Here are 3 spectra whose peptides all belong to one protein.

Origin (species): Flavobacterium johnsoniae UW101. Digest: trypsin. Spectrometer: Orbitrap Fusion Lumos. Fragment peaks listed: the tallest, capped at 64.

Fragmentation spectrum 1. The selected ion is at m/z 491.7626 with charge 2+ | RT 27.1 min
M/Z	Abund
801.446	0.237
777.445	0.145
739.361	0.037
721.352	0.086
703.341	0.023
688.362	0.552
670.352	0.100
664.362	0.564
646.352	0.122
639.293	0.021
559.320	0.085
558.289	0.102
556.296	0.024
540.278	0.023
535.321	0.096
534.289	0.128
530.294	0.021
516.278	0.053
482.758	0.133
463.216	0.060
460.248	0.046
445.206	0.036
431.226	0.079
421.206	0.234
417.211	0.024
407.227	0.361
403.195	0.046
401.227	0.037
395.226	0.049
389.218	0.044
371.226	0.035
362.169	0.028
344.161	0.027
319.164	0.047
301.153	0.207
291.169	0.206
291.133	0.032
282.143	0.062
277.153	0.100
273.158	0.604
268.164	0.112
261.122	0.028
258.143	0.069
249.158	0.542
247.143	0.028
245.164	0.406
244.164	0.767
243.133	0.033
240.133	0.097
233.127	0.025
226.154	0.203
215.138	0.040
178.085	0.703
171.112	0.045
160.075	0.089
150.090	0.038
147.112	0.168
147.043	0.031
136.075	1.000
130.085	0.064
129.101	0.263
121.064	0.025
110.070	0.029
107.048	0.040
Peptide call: (+42.01)-YLEKYPK
Confidence: 85%
Competing matches: none in contention
Peak assignments:
147.112  y1
244.164  y2
407.227  y3
535.321  y4
268.164  y4++
664.362  y5
777.445  y6
319.164  b2
739.361  b5
129.101  y1-H2O
130.085  y1-NH3
226.154  y2-H2O
389.218  y3-H2O
646.352  y5-H2O
301.153  b2-H2O
558.289  b4-H2O
721.352  b5-H2O
178.085  a1
291.169  a2
482.758  prec-H2O++
215.138  int LE-CO
233.127  int YP-CO
240.133  int EK-H2O
243.133  int LE
258.143  int EK
261.122  int YP
371.226  int LEK
403.195  int EKY-H2O
421.206  int EKY
534.289  int LEKY
136.075  imm(Y)

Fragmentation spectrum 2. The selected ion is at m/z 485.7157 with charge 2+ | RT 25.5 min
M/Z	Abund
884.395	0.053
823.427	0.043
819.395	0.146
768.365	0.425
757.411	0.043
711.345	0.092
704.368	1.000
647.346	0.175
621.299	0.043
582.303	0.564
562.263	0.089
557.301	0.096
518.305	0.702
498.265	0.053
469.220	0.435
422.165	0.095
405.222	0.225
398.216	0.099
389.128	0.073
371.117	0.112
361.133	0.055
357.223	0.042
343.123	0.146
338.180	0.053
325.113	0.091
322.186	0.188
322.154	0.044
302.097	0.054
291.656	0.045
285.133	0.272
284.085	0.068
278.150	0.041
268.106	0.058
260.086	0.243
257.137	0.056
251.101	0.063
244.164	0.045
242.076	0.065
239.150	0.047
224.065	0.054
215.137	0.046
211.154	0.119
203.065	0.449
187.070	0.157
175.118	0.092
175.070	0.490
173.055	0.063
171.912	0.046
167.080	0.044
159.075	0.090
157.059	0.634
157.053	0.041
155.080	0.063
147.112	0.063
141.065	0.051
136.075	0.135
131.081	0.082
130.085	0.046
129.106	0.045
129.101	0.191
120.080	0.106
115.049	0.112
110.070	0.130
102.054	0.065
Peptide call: SDGEIM(+15.99)RF
Confidence: 99%
Competing matches: none in contention
Peak assignments:
322.186  y2
469.220  y3
582.303  y4
291.656  y4++
711.345  y5
768.365  y6
203.065  b2
260.086  b3
389.128  b4
405.222  y3-CH4SO
518.305  y4-CH4SO
647.346  y5-CH4SO
704.368  y6-CH4SO
819.395  y7-CH4SO
242.076  b3-H2O
371.117  b4-H2O
175.070  a2
361.133  a4
284.085  int DGE-H2O
302.097  int DGE
102.054  imm(E)
120.080  imm(F)

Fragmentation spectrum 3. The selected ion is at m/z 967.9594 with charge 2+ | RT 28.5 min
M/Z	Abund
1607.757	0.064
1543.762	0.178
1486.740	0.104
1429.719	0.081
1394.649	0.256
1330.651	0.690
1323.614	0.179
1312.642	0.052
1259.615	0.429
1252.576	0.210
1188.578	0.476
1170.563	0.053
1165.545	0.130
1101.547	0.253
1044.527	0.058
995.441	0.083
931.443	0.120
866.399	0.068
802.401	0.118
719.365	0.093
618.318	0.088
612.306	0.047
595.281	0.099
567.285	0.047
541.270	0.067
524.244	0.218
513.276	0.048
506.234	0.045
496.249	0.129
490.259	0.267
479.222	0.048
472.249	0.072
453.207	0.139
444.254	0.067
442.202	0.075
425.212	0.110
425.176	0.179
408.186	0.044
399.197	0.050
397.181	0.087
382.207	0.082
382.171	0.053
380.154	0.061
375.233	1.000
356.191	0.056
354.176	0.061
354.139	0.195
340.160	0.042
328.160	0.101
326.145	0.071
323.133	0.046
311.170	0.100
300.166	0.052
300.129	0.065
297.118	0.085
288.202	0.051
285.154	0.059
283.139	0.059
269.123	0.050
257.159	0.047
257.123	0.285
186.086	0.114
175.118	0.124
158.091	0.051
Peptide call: AANAGGVAASGLEM(+15.99)TQN(+0.98)SIR
Confidence: 99%
Competing matches: none in contention
Peak assignments:
175.118  y1
288.202  y2
375.233  y3
490.259  y4
618.318  y5
719.365  y6
866.399  y7
995.441  y8
1165.545  y10
1252.576  y11
1323.614  y12
1394.649  y13
1607.757  y16
257.123  b3
328.160  b4
442.202  b6
541.270  b7
612.306  b8
158.091  y1-NH3
472.249  y4-H2O
802.401  y7-CH4SO
931.443  y8-CH4SO
1044.527  y9-CH4SO
1101.547  y10-CH4SO
1188.578  y11-CH4SO
1259.615  y12-CH4SO
1330.651  y13-CH4SO
1429.719  y14-CH4SO
1486.740  y15-CH4SO
1543.762  y16-CH4SO
425.176  b6-NH3
524.244  b7-NH3
595.281  b8-NH3
300.166  a4
513.276  a7
186.086  int AN
285.154  int AGGV
300.129  int NAGG

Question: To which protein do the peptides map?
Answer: Glutamate dehydrogenase (Fjoh_0708, A5FM33).

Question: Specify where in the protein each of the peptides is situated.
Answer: SDGEIMRF (137-144), YLEKYPK (294-300), AANAGGVAASGLEMTQNSIR (370-389).

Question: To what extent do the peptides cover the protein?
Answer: Residue count: 35 covered of 447 total (8%).